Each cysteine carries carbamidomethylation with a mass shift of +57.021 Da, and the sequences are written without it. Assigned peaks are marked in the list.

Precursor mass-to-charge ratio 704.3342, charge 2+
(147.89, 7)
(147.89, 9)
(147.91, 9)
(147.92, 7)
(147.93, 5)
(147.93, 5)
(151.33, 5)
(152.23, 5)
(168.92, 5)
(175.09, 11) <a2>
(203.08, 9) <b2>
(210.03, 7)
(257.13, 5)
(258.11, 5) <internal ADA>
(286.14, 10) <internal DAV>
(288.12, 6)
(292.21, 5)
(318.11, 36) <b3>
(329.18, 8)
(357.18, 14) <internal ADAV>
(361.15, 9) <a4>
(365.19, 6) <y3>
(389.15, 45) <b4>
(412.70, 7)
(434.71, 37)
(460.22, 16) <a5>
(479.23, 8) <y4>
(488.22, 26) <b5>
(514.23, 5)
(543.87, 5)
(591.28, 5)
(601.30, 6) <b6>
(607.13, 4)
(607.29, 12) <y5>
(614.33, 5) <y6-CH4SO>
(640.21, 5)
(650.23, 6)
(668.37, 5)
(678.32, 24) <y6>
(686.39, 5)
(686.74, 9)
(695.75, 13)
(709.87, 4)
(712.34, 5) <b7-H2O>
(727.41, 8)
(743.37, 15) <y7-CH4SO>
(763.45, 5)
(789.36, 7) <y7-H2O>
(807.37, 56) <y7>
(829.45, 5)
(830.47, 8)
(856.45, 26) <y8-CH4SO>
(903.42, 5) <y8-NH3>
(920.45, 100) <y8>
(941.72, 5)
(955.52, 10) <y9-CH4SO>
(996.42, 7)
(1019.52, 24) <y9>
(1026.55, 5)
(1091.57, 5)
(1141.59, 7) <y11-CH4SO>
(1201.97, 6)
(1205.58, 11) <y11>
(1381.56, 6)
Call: MADAVIEAQNAM(+15.99)K
Confidence: 0.99
Modified residues: oxidation on M12 | Molecular formula: C57H98N16O21S2 | Matched intensity: 66% | Cleavages seen: 9 of 12 | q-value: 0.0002 | Taxon: Dehalococcoides mccartyi

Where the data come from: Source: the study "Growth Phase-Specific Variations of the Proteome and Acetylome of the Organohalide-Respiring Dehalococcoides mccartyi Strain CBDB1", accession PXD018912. Biological source: Dehalococcoides mccartyi CBDB1. Experimental condition: strain: CBDB1; material: cells; medium: carbonate-buffered synthetic medium with acetate, hydrogen and 1,2,3-trichlorobenzene. The proteins had been digested by trypsin.